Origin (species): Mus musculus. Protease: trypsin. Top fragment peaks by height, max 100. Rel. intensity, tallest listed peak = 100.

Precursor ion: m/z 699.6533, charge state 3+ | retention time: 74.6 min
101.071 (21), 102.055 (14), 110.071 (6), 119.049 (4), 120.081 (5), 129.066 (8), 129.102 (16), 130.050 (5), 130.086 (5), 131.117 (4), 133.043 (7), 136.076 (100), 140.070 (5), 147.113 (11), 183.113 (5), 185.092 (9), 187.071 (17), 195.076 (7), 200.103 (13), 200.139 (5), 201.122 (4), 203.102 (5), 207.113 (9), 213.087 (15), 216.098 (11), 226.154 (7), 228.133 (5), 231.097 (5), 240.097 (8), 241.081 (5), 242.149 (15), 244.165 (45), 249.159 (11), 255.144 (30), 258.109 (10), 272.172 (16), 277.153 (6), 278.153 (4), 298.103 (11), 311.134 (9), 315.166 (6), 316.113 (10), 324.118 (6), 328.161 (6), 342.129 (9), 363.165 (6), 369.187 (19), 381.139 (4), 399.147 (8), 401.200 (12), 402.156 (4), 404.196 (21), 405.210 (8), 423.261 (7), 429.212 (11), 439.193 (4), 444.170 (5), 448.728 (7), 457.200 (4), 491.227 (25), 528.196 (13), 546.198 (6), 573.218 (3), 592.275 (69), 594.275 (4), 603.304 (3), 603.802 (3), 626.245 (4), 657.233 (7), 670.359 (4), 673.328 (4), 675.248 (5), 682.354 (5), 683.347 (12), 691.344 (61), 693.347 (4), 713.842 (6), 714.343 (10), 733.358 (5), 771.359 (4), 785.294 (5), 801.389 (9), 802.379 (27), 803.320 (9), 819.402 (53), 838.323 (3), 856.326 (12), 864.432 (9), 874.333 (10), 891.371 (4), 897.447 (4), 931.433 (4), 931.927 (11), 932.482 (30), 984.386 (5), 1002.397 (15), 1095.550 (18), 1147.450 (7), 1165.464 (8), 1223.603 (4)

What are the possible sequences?
ETEGEEQAQYLQVTSC[+57.0215]PK [0.99]

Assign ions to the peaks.
m/z 147.11: y1+
m/z 244.17: y2+
m/z 404.20: y3+
m/z 491.23: y4+
m/z 592.28: y5+
m/z 691.34: y6+
m/z 819.40: y7+
m/z 932.48: y8+
m/z 1095.55: y9+
m/z 1223.60: y10+
m/z 231.10: b2+
m/z 546.20: b5+
m/z 675.25: b6+
m/z 874.33: b8+
m/z 1002.40: b9+
m/z 1165.46: b10+
m/z 129.10: y1-H2O+
m/z 130.09: y1-NH3+
m/z 226.15: y2-H2O+
m/z 673.33: y6-H2O+
m/z 801.39: y7-H2O+
m/z 802.38: y7-NH3+
m/z 401.20: y7-H2O++
m/z 603.30: y10-H2O++
m/z 603.80: y10-NH3++
m/z 213.09: b2-H2O+
m/z 342.13: b3-H2O+
m/z 399.15: b4-H2O+
m/z 528.20: b5-H2O+
m/z 657.23: b6-H2O+
m/z 785.29: b7-H2O+
m/z 856.33: b8-H2O+
m/z 984.39: b9-H2O+
m/z 1147.45: b10-H2O+
m/z 102.06: a1+
m/z 203.10: a2+
m/z 183.11: internal VT-H2O
m/z 187.07: internal EG
m/z 200.10: internal QA
m/z 200.14: internal QV-CO
m/z 201.12: internal VT
m/z 228.13: internal QV
m/z 240.10: internal EQ-H2O
m/z 242.15: internal LQ
m/z 249.16: internal YL-CO
m/z 258.11: internal EQ
m/z 277.15: internal YL
m/z 298.10: internal EGE-H2O
m/z 316.11: internal EGE
m/z 328.16: internal QAQ
m/z 363.17: internal AQY
m/z 405.21: internal QYL
m/z 444.17: internal GEEQ
m/z 457.20: internal EQAQ
m/z 101.07: immonium Q
m/z 133.04: immonium C(cam)
m/z 136.08: immonium Y

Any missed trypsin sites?
Missed sites: 0.

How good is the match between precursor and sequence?
By calculation the m/z is 699.6529, which means an error of +0.6 ppm.

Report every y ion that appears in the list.
y1, y2, y3, y4, y5, y6, y7, y8, y9 and y10.

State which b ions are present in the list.
b2, b5, b6, b8, b9 and b10.